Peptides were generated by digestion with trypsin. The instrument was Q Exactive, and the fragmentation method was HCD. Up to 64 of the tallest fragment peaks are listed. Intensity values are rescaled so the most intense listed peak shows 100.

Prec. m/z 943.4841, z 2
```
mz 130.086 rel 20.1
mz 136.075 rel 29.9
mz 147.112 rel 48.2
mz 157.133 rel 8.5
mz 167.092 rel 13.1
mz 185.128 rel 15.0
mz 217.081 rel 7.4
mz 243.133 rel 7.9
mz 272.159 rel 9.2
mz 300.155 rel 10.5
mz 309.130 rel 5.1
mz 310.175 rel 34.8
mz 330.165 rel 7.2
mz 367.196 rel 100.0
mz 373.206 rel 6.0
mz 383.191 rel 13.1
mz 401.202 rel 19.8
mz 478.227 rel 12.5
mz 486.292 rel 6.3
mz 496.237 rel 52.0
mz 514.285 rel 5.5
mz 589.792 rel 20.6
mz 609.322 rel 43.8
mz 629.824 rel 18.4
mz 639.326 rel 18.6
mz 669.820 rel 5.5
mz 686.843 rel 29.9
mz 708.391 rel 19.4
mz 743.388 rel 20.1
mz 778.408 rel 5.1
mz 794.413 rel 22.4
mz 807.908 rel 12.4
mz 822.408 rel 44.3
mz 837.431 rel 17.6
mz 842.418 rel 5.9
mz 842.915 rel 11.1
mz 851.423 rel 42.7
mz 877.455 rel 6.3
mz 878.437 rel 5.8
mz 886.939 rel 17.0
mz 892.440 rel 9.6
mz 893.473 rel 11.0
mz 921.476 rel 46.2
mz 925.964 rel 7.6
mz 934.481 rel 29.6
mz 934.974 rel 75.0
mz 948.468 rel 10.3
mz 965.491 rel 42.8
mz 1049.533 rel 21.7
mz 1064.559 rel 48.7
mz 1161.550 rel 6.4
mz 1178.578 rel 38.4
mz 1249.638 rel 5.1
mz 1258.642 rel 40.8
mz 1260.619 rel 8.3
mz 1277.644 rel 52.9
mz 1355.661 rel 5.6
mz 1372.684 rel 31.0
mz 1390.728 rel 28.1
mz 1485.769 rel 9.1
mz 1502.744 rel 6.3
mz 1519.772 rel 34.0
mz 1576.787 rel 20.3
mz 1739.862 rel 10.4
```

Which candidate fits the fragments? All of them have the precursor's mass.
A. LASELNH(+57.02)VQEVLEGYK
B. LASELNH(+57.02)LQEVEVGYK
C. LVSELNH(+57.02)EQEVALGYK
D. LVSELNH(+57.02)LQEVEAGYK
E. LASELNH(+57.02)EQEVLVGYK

A fits best. The number of matched b and y ions is 33 for A, 21 for B, 7 for C, 7 for D and 21 for E.

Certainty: high
Marked peaks:
147.112,y(1) +K
310.175,y(2) +Y
367.196,y(3) +G
496.237,y(4) +E
609.322,y(5) +L
708.391,y(6) +V
837.431,y(7) +E
965.491,y(8) +Q
1064.559,y(9) +V
1258.642,y(10) +H(+57.02)
629.824,y(10)^2+
1372.684,y(11) +N
686.843,y(11)^2+
1485.769,y(12) +L
743.388,y(12)^2+
807.908,y(13)^2+ +E
851.423,y(14)^2+ +S
886.939,y(15)^2+ +A
185.128,b(2) +LA
272.159,b(3) +S
401.202,b(4) +E
514.285,b(5) +L
822.408,b(7) +NH(+57.02)
921.476,b(8) +V
1049.533,b(9) +Q
1178.578,b(10) +E
589.792,b(10)^2+
1277.644,b(11) +V
639.326,b(11)^2+
1390.728,b(12) +L
1519.772,b(13) +E
1576.787,b(14) +G
1739.862,b(15) +Y
130.086,y(1)-17
478.227,y(4)-18
948.468,y(8)-17
1355.661,y(11)-17
842.418,y(14)-18^2+
842.915,y(14)-17^2+
383.191,b(4)-18
1161.550,b(10)-17
1260.619,b(11)-17
1502.744,b(13)-17
157.133,a(2)
373.206,a(4)
486.292,a(5)
794.413,a(7)
934.481,parent-18^2+
934.974,parent-17^2+
217.081,int SE
243.133,int EL
300.155,int LEG
309.130,int NH(+57.02)
330.165,int SEL
136.075,imm Y